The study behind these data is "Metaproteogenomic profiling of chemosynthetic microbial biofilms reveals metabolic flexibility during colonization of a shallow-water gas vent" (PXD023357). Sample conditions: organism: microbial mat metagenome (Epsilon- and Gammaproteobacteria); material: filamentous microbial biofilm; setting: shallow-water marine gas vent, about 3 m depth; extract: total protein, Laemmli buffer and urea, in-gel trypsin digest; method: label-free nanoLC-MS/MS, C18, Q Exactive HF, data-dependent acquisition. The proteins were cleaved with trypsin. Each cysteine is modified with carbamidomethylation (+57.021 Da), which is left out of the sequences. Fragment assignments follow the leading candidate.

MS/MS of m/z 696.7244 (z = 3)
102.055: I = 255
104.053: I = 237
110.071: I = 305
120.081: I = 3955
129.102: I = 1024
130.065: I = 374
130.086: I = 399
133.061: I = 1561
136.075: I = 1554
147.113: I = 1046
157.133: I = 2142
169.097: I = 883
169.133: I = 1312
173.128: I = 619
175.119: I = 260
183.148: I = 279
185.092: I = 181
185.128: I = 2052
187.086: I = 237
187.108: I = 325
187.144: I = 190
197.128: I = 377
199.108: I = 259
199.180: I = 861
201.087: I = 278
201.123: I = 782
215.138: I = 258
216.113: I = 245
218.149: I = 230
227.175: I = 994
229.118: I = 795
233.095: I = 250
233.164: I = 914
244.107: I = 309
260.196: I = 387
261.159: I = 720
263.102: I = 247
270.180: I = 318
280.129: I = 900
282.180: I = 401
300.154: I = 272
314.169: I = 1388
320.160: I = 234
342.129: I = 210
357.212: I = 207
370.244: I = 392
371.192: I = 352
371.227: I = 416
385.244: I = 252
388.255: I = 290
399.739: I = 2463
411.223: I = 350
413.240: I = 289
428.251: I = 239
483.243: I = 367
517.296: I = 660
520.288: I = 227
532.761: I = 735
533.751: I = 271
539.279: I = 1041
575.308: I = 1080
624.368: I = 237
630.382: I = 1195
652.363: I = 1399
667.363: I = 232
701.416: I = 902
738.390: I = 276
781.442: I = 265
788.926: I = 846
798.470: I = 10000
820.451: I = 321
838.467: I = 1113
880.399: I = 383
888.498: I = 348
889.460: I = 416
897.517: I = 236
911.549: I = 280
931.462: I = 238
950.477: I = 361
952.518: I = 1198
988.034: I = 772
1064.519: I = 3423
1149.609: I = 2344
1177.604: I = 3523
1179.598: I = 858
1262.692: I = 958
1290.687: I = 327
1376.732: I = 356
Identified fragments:
147.113 y1
260.196 y2
388.255 y3
517.296 y4
630.382 y5
701.416 y6
798.470 y7
399.739 y7 2+
911.549 y8
1376.732 y12
788.926 y14 2+
838.467 y15 2+
952.518 y17 2+
988.034 y18 2+
185.128 b2
314.169 b3
413.240 b4
950.477 b9
1064.519 b10
1177.604 b11
1290.687 b12
129.102 y1-H2O
130.086 y1-NH3
370.244 y3-H2O
371.227 y3-NH3
781.442 y7-NH3
157.133 a2
385.244 a4
1149.609 a11
1262.692 a12
169.097 internal PA
173.128 internal VT-CO
199.180 internal LI-CO
201.087 internal AE
201.123 internal VT
227.175 internal LI
229.118 internal EV
282.180 internal IPA
300.154 internal AEV
371.192 internal LEQ
411.223 internal PALE
539.279 internal PALEQ
652.363 internal PALEQL
102.055 E immonium
Best match: IAEVVTVTDNLIPALEQLK + a sodium ion in place of a proton (+21.982 Da) (site open)
Certainty: 0.90
Competing matches: -